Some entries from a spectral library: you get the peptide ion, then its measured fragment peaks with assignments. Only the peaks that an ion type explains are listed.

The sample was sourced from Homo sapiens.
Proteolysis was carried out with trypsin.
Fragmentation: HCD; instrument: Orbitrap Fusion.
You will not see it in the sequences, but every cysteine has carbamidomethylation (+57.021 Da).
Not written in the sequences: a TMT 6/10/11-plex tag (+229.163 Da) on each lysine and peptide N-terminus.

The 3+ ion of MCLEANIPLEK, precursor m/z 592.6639
[183.149,31] (IP-28 internal)
[186.086,8] (AN internal)
[211.143,12] (IP internal)
[230.169,35] (tag ion)
[243.132,3] (LE internal)
[315.129,4] (EAN internal)
[358.231,19] (y4(2+))
[361.209,12] (b1)
[376.275,35] (y1)
[487.308,4] (y2-18)
[505.316,62] (y2)
[521.239,43] (b2)
[606.329,10] (a3)
[618.401,38] (y3)
[634.323,30] (b3)
[715.452,100] (y4)
[735.370,11] (a4)
[763.366,60] (b4)
[834.405,45] (b5)
[948.445,67] (b6)
Match confidence: 99%

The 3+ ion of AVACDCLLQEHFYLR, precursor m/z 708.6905
[133.043,85] (Imm-C(cam))
[158.092,6] (y1-17)
[175.118,48] (y1)
[230.170,18] (tag ion)
[249.097,9] (EH-18 internal)
[257.139,9] (HF-28 internal)
[267.108,11] (EH internal)
[271.175,10] (y2-17)
[273.212,6] (a1)
[276.064,17] (CD internal)
[285.134,13] (HF internal)
[288.202,13] (y2)
[301.206,24] (b1)
[368.200,12] (y5(2+))
[372.280,7] (a2)
[395.166,8] (QEH internal)
[400.274,56] (b2)
[414.176,10] (EHF internal)
[448.197,6] (HFY internal)
[451.265,24] (y3)
[471.312,75] (b3)
[487.741,6] (y7-18(2+))
[488.240,8] (y7-17(2+))
[598.332,40] (y4)
[603.346,9] (a4)
[631.340,32] (b4)
[718.364,6] (y5-17)
[735.392,52] (y5)
[746.368,100] (b5)
[846.423,6] (y6-18)
[864.434,40] (y6)
[878.403,32] (a6)
[906.398,78] (b6)
[974.482,8] (y7-18)
[975.465,23] (b14(2+))
[991.487,16] (a7)
[992.491,65] (y7)
[1019.480,31] (b7)
[1088.549,7] (y8-17)
[1105.574,45] (y8)
[1132.565,10] (b8)
[1218.666,9] (y9)
Match confidence: 99%

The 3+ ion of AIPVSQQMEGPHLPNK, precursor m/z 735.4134
[230.170,83] (tag ion)
[273.212,11] (a1)
[292.140,9] (GPH internal)
[301.206,39] (b1)
[344.155,5] (SQQ internal)
[376.274,56] (y1)
[386.298,9] (a2)
[414.290,44] (b2)
[490.319,9] (y2)
[587.370,100] (y3)
[610.413,19] (b4)
[697.444,10] (b5)
[700.454,18] (y4)
[752.891,6] (b12(2+))
[825.499,9] (b6)
[953.551,17] (b7)
[991.588,5] (y7)
[1084.597,6] (b8)
[1213.636,8] (b9)
[1270.668,10] (b10)
Match confidence: 99%

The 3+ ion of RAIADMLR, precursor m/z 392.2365
[158.092,14] (y1-17)
[175.119,47] (y1)
[193.639,22] (b1(2+))
[229.157,7] (b2(2+))
[230.170,52] (tag ion)
[271.176,8] (y2-17)
[288.203,5] (y2)
[378.731,100] (b5(2+))
[419.243,33] (y3)
[440.282,33] (b2-17)
[444.251,11] (b6(2+))
[534.268,21] (y4)
[553.368,10] (b3-17)
[605.306,26] (y5)
[739.428,5] (b5-17)
[756.455,12] (b5)
[789.420,7] (y7)
Match confidence: 99%

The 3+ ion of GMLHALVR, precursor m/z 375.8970
[157.133,10] (AL-28 internal)
[158.092,14] (y1-17)
[175.118,60] (y1)
[185.128,17] (AL internal)
[209.103,10] (HA internal)
[230.170,97] (tag ion)
[257.160,25] (y2-17)
[274.186,11] (y2)
[287.191,21] (b1)
[298.187,23] (y5(2+))
[334.691,16] (b4(2+))
[387.272,34] (y3)
[390.237,47] (a2)
[418.231,100] (b2)
[435.269,4] (LHAL internal)
[458.307,85] (y4)
[503.320,30] (a3)
[531.315,71] (b3)
[595.364,21] (y5)
Match confidence: 99%

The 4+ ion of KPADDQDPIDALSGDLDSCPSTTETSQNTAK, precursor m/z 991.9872
[133.043,14] (Imm-C(cam))
[157.097,6] (PS-28 internal)
[167.081,6] (PS-18 internal)
[185.091,12] (PS internal)
[201.122,5] (LS internal)
[229.118,5] (ID internal)
[230.169,19] (tag ion)
[231.097,6] (TE internal)
[260.087,10] (SGD internal)
[286.140,6] (GDL internal)
[326.169,13] (DPI internal)
[373.171,7] (LSGD internal)
[376.275,27] (y1)
[435.774,12] (b4(2+))
[447.311,38] (y2)
[493.287,19] (b5(2+))
[548.359,58] (y3)
[557.315,6] (b6(2+))
[559.431,5] (a1)
[587.426,38] (b1)
[605.824,5] (b7-18(2+))
[614.830,100] (b7(2+))
[719.898,19] (b9(2+))
[768.899,5] (b10-17(2+))
[777.412,85] (b10(2+))
[812.930,61] (b11(2+))
[860.466,5] (y6-17)
[869.472,23] (b12(2+))
[870.538,11] (b4)
[912.992,8] (b13(2+))
[985.576,11] (b5)
[999.011,27] (b15(2+))
[1113.072,7] (b17(2+))
[1113.583,11] (b17(2+) 13C)
[1147.583,5] (b18-18(2+))
[1228.651,39] (b7)
[1438.784,7] (b9)
[1624.851,6] (b11)
Match confidence: 90%